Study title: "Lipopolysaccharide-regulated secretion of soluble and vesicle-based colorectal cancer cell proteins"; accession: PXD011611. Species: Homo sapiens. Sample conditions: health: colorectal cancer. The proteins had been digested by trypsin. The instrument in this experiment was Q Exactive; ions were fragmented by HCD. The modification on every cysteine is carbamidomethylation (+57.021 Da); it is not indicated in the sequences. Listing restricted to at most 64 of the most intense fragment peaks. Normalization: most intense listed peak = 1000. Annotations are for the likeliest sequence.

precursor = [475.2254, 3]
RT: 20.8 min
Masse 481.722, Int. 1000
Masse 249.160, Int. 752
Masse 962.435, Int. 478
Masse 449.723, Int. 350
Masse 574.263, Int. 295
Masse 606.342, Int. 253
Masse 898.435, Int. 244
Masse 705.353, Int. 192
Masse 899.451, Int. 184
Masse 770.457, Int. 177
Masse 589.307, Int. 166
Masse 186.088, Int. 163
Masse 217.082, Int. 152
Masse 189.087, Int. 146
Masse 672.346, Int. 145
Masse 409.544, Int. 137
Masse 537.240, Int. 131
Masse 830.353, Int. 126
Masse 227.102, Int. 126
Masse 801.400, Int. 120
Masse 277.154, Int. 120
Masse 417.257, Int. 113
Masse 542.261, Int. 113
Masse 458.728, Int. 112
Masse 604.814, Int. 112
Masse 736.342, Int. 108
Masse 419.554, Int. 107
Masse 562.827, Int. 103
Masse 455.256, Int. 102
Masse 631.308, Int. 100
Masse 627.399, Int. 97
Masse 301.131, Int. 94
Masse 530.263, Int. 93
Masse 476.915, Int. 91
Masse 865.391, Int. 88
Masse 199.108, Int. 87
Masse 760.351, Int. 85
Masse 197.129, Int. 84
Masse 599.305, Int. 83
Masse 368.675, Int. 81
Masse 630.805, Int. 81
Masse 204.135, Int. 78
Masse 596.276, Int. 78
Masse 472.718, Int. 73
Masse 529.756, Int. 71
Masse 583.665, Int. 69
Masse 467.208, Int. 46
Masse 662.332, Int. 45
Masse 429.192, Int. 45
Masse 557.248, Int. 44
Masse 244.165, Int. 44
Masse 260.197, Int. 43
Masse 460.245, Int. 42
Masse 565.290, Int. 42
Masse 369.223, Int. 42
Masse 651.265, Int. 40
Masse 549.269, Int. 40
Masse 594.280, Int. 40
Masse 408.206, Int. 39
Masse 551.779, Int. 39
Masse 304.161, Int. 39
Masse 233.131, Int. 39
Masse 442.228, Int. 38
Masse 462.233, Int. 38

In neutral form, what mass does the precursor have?
1422.654 Da = 3 × (m/z − 1.00728).

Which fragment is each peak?
186.09 int GQ; 199.11 int PE-CO; 227.10 int PE; 249.16 a2; 277.15 b2; 368.68 y6++; 417.26 y3; 449.72 y8-CH4SO++; 462.23 b4; 472.72 y8-H2O++; 481.72 y8++; 537.24 y9-NH3++; 542.26 b5-NH3; 574.26 y10++; 589.31 y5; 630.81 y11++; 631.31 y11++ isotope; 672.35 y6-CH4SO; 736.34 y6; 865.39 y7; 898.44 y8-CH4SO; 962.44 y8

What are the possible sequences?
YLGQPEM[Oxidation]GDKNR (prob. 0.99)

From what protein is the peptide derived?
Mediator of RNA polymerase II transcription subunit 18 (MED18, Q9BUE0), residues 87 to 98.

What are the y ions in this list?
y3, y5, y6, y7, y8, y10 and y11.